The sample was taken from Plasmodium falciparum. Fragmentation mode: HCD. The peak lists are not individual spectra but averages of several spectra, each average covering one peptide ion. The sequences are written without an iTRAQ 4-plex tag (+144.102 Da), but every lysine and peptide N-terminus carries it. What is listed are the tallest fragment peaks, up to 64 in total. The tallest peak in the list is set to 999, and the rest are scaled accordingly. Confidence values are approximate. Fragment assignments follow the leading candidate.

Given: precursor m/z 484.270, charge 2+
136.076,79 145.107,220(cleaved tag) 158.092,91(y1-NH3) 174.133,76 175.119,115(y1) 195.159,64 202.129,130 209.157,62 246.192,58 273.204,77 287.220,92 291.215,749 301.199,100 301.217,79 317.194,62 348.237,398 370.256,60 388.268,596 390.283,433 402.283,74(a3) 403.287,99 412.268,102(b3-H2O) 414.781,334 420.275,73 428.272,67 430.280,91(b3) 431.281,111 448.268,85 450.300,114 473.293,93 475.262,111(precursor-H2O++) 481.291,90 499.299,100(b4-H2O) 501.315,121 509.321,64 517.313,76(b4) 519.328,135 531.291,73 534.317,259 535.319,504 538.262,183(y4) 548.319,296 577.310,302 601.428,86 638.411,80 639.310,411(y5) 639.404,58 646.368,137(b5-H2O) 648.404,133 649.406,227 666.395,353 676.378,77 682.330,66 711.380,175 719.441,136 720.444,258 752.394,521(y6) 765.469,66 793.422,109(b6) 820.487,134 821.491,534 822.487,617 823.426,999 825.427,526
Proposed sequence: ALTSFER
Estimated probability: 99%
PTMs: only the fixed ones; Elemental formula: C40[13C]3H70N11[15N]O13; Explained intensity: 18%; Bonds covered: 5 of 6; Order not fixed by the main ion series: F5-E6